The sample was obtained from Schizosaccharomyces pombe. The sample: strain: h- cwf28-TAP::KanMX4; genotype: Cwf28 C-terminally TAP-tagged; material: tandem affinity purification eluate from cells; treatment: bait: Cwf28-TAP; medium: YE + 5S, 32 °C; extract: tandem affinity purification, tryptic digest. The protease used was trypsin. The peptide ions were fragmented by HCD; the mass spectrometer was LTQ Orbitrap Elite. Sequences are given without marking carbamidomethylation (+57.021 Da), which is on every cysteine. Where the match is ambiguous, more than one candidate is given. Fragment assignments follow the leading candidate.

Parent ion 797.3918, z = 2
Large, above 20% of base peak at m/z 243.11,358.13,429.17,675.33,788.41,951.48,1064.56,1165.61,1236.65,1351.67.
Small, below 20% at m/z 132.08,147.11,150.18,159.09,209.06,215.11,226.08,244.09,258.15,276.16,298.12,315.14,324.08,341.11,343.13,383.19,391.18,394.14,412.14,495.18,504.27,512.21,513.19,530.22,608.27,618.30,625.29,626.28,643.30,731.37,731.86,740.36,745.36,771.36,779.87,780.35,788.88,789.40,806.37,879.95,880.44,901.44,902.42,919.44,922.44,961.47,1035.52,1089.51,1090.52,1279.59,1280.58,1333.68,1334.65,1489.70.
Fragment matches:
* 147.11 = y1+
* 276.16 = y2+
* 391.18 = y3+
* 504.27 = y4+
* 618.30 = y5+
* 675.33 = y6+
* 788.41 = y7+
* 951.48 = y8+
* 1064.56 = y9+
* 1165.61 = y10+
* 1236.65 = y11+
* 1351.67 = y12+
* 740.36 = y13++
* 243.11 = b2+
* 358.13 = b3+
* 429.17 = b4+
* 530.22 = b5+
* 643.30 = b6+
* 806.37 = b7+
* 1090.52 = b10+
* 258.15 = y2-H2O+
* 1334.65 = y12-NH3+
* 731.37 = y13-H2O++
* 731.86 = y13-NH3++
* 226.08 = b2-NH3+
* 341.11 = b3-NH3+
* 412.14 = b4-NH3+
* 512.21 = b5-H2O+
* 513.19 = b5-NH3+
* 625.29 = b6-H2O+
* 626.28 = b6-NH3+
* 901.44 = b8-H2O+
* 902.42 = b8-NH3+
* 215.11 = a2+
* 788.88 = p-NH3++
* 244.09 = QD internal
Top hit: NQDATIYLGNLDEK
Probability: 0.99
Modifications: none | Error: +0.5 ppm | Intensity explained: 83% | Protein match: Spliceosome-associated protein 49 (sap49, O14102) | Position in protein: 8-21 | Species: Schizosaccharomyces pombe | Order not fixed by the main ion series: none